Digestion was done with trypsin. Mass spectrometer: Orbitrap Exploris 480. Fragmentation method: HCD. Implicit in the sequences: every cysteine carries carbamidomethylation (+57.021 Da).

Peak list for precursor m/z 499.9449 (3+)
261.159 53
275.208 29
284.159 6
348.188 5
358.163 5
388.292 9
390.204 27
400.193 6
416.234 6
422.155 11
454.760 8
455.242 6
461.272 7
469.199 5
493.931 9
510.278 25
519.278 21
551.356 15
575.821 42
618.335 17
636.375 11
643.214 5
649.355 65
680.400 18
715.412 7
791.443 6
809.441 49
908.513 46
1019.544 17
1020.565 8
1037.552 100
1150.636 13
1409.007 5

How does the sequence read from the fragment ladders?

Given a precursor m/z of 499.9449 and a charge of 3+, the neutral mass equals 1496.813 Da.

The y ladder begins at 19.018 (water plus a proton) and is read from the C-terminus:
y2 275.208: +256.190 = perhaps K + K
y3 388.292: +113.084 = L/I
y4 551.356: +163.064 = Y
y5 680.400: +129.044 = E
y6 809.441: +129.041 = E
y7 908.513: +99.072 = V
y8 1037.552: +129.039 = E
y9 1150.636: +113.084 = L/I
The last y ion falls 347.18 short of MH+, which corresponds to residues left unassigned

The b ladder begins at 1.007 (a proton) and is read from the N-terminus:
b ion 348.188: +347.181 = residues left unassigned
b ion 461.272: +113.084 = L/I

Together the steps give <347.181>LEVEEYL<256.190>, with each open stretch written as its mass. Mass does not tell L from I, so L stands for either.

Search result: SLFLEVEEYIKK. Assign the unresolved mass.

- SLF: calculated 347.185, observed 347.181
- KK: calculated 256.190, observed 256.190
Calculated mass 1496.813 Da; observed 1496.813 Da.

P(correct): 99%
Peak annotations:
1037.552 → y8
649.355 → y10++
261.159 → internal LF
809.441 → y6
908.513 → y7
575.821 → y9++
275.208 → y2
390.204 → internal FLE
510.278 → y8-H2O++
519.278 → y8++
680.400 → y5
1019.544 → y8-H2O
551.356 → y4
1150.636 → y9
422.155 → internal EEY
388.292 → y3
454.760 → y7++
461.272 → b4
348.188 → b3
358.163 → internal EVE